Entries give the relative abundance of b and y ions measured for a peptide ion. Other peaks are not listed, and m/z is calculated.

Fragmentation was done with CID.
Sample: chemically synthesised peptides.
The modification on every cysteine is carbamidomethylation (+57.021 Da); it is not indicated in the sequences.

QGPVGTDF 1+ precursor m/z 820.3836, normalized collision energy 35
- 281.1132 8 (y2)
- 382.2085 14 (b4)
- 439.2299 38 (b5)
- 538.2507 2 (y5)
- 540.2776 13 (b6)
- 635.3035 100 (y6)
- 655.3046 36 (b7)
- 692.3250 6 (y7)

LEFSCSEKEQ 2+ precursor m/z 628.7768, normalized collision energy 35
- 243.1339 45 (b2)
- 276.1190 7 (y2)
- 390.2024 19 (b3)
- 404.2140 29 (y3)
- 434.1793 2 (y7(2+))
- 477.2344 8 (b4)
- 491.2209 4 (b8(2+))
- 507.7135 94 (y8(2+))
- 533.2566 18 (y4)
- 555.7422 13 (b9(2+))
- 572.2348 10 (y9(2+))
- 620.2886 100 (y5)
- 637.2650 3 (b5)
- 724.2971 5 (b6)
- 780.3193 34 (y6)
- 853.3397 17 (b7)
- 867.3513 63 (y7)
- 981.4346 25 (b8)
- 1014.4197 94 (y8)
- 1110.4772 68 (b9)
- 1143.4623 2 (y9)

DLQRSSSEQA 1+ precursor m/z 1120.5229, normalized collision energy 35
- 513.2780 3 (b4)
- 600.3100 2 (b5)
- 687.3420 1 (b6)
- 764.3533 3 (y7)
- 774.3741 4 (b7)
- 892.4119 3 (y8)
- 903.4166 29 (b8)
- 1005.4960 100 (y9)
- 1031.4752 10 (b9)

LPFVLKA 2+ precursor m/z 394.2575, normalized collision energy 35
- 211.1441 11 (b2)
- 218.1499 2 (y2)
- 289.1891 9 (y5(2+))
- 331.2340 6 (y3)
- 337.7154 100 (y6(2+))
- 349.7336 5 (b6(2+))
- 358.2125 6 (b3)
- 430.3024 7 (y4)
- 457.2809 4 (b4)
- 570.3650 7 (b5)
- 577.3708 34 (y5)
- 674.4236 16 (y6)
- 698.4600 2 (b6)

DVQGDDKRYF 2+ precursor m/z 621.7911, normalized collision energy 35
- 215.1026 9 (b2)
- 343.1612 9 (b3)
- 364.6899 11 (y5(2+))
- 400.1827 4 (b4)
- 450.7141 9 (y7(2+))
- 485.2507 24 (y3)
- 514.7434 2 (y8(2+))
- 515.2096 56 (b5)
- 564.2776 89 (y9(2+))
- 613.3456 100 (y4)
- 728.3726 29 (y5)
- 843.3995 13 (y6)
- 900.4210 89 (y7)
- 1028.4796 22 (y8)

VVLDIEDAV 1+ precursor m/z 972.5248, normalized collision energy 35
- 427.2551 4 (b4)
- 540.3392 10 (b5)
- 546.2770 2 (y5)
- 661.3039 1 (y6)
- 669.3818 8 (b6)
- 774.3880 6 (y7)
- 784.4087 21 (b7)
- 855.4458 100 (b8)
- 873.4564 3 (y8)

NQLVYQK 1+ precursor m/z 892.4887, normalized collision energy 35
- 275.1714 13 (y2)
- 356.1928 100 (b3)
- 438.2347 93 (y3)
- 455.2613 53 (b4)
- 537.3031 57 (y4)
- 618.3246 36 (b5)
- 650.3872 50 (y5)
- 746.3832 33 (b6)
- 778.4457 12 (y6)

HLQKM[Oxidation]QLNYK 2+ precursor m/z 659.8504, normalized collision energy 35
- 251.1503 86 (b2)
- 310.1761 19 (y2)
- 379.2088 10 (b3)
- 406.7022 5 (y6(2+))
- 424.2191 24 (y3)
- 470.7497 14 (y7(2+))
- 505.2660 14 (b8(2+))
- 507.3038 19 (b4)
- 534.7789 14 (y8(2+))
- 537.3031 19 (y4)
- 586.7977 57 (b9(2+))
- 591.3210 100 (y9(2+))
- 665.3617 5 (y5)
- 782.3978 14 (b6)
- 812.3971 33 (y6)
- 895.4818 19 (b7)
- 940.4921 71 (y7)
- 1009.5248 33 (b8)
- 1068.5507 100 (y8)
- 1172.5881 14 (b9)
- 1181.6348 14 (y9)

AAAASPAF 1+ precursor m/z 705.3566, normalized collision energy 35
- 237.1234 3 (y2)
- 334.1761 100 (y3)
- 372.1878 20 (b5)
- 421.2082 26 (y4)
- 469.2405 6 (b6)
- 492.2453 5 (y5)
- 540.2776 37 (b7)
- 563.2824 11 (y6)

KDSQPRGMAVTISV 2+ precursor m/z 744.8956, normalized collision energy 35
- 244.1292 4 (b2)
- 318.2024 3 (y3)
- 331.1612 2 (b3)
- 385.2012 3 (b7(2+))
- 419.2500 1 (y4)
- 450.7214 2 (b8(2+))
- 459.2198 2 (b4)
- 467.2629 3 (y9(2+))
- 486.2400 9 (b9(2+))
- 515.7893 6 (y10(2+))
- 518.3184 2 (y5)
- 535.7742 18 (b10(2+))
- 556.2725 7 (b5)
- 586.2980 34 (b11(2+))
- 589.3555 7 (y6)
- 623.3347 8 (y12(2+))
- 642.8401 87 (b12(2+))
- 680.8481 23 (y13(2+))
- 686.3561 100 (b13(2+))
- 712.3737 34 (b6)
- 720.3961 4 (y7)
- 769.3951 2 (b7)
- 777.4175 4 (y8)
- 900.4356 12 (b8)
- 933.5186 4 (y9)
- 971.4727 13 (b9)
- 1030.5714 18 (y10)
- 1070.5411 23 (b10)
- 1158.6300 2 (y11)
- 1171.5889 4 (b11)
- 1245.6620 14 (y12)
- 1284.6729 3 (b12)
- 1360.6890 9 (y13)

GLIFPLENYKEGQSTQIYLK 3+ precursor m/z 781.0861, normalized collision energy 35
- 284.1969 7 (b3)
- 431.2653 6 (b4)
- 647.8537 1 (y11(2+))
- 664.4028 1 (y5)
- 681.3586 2 (b12(2+))
- 729.3854 1 (y12(2+))
- 745.3879 2 (b13(2+))
- 765.4505 1 (y6)
- 850.9282 1 (y14(2+))
- 852.4825 4 (y7)
- 907.4702 3 (y15(2+))
- 955.9965 100 (y16(2+))
- 959.9991 2 (b17(2+))
- 1029.5308 49 (y17(2+))
- 1086.0728 10 (y18(2+))
- 1098.0728 2 (b19(2+))

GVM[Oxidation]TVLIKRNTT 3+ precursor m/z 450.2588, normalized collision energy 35
- 157.0972 4 (b2)
- 304.1326 2 (b3)
- 423.2638 3 (y7(2+))
- 472.7980 1 (y8(2+))
- 523.3218 12 (y9(2+))
- 564.8315 4 (b10(2+))
- 596.8395 100 (y10(2+))